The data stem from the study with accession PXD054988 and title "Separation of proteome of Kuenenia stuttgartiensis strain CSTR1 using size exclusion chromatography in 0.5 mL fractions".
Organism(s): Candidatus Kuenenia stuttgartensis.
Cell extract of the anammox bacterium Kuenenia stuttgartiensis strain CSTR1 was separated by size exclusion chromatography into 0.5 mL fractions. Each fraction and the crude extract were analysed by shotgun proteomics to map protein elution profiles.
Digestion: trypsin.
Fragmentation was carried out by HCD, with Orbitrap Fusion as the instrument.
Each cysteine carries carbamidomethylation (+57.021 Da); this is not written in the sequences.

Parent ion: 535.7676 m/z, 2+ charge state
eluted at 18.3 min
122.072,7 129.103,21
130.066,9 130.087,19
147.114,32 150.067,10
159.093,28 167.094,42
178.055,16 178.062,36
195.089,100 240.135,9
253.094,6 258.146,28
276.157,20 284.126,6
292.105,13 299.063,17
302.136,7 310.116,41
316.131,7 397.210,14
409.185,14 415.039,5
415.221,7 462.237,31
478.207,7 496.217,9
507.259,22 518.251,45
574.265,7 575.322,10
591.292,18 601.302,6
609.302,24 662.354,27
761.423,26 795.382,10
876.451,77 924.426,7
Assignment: GHDVSLWEK, probability 0.99
PTMs: none
Elemental formula: C48H71N13O15
Theoretical neutral mass: 1069.5193 Da
Precursor mass error: +1.3 ppm
Explained intensity: 78%
Cleavages seen: 8 of 8
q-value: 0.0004
Observed mass: 1069.521 Da
Peak identities:
129.103  y1-H2O
130.087  y1-NH3
147.114  y1
159.093  imm(W)
167.094  a2
195.089  b2
253.094  internal-HD
258.146  y2-H2O
276.157  y2
284.126  internal-DVS-H2O
292.105  b3-H2O
302.136  internal-DVS
310.116  b3
316.131  internal-WE
409.185  b4
415.221  internal-DVSL
462.237  y3
478.207  b5-H2O
496.217  b5
507.259  y8^2
575.322  y4
591.292  b6-H2O
609.302  b6
662.354  y5
761.423  y6
795.382  b7
876.451  y7
924.426  b8